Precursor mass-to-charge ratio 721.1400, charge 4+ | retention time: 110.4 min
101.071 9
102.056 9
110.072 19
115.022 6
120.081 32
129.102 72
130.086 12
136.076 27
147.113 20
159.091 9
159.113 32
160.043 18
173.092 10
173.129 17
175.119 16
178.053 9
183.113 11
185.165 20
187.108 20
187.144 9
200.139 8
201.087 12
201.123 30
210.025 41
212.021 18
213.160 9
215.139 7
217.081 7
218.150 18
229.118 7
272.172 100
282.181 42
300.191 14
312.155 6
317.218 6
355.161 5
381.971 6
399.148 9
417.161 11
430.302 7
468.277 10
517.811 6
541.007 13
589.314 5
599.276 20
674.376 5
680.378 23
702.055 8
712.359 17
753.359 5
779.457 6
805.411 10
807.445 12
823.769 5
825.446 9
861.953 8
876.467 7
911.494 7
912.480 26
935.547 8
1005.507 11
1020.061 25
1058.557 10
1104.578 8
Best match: LSVISVEDPPQRTAGVKVETTEDLVAK (good)
Mods: none
Bond coverage: 13 of 26
Protein: Electron transfer flavoprotein subunit beta (ETFB, P38117)
Assigned peaks: Q immonium at 101.071, E immonium at 102.056, y1-H2O at 129.102, y1-NH3 at 130.086, y1 at 147.113, y3^2 at 159.113, a2 at 173.129, b2-H2O at 183.113, y2-H2O at 200.139, b2 at 201.123, y2 at 218.150, b3-H2O at 282.181, b3 at 300.191, y3 at 317.218, y4 at 430.302, y6 at 674.376, y19^3 at 680.378, y23^3 at 823.769, b16^2 at 825.446, y8 at 876.467, b26^3 at 912.480, y9 at 1005.507, y19^2 at 1020.061, y10 at 1104.578

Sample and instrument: Origin (species): Homo sapiens. The sample: material: peripheral blood mononuclear cells; treatment: inflammatory stimulation; extract: cytoplasmic protein fraction; method: Q Exactive, shotgun LC-MS/MS. Proteins were subjected to digestion with trypsin. The peptide ions were fragmented by HCD.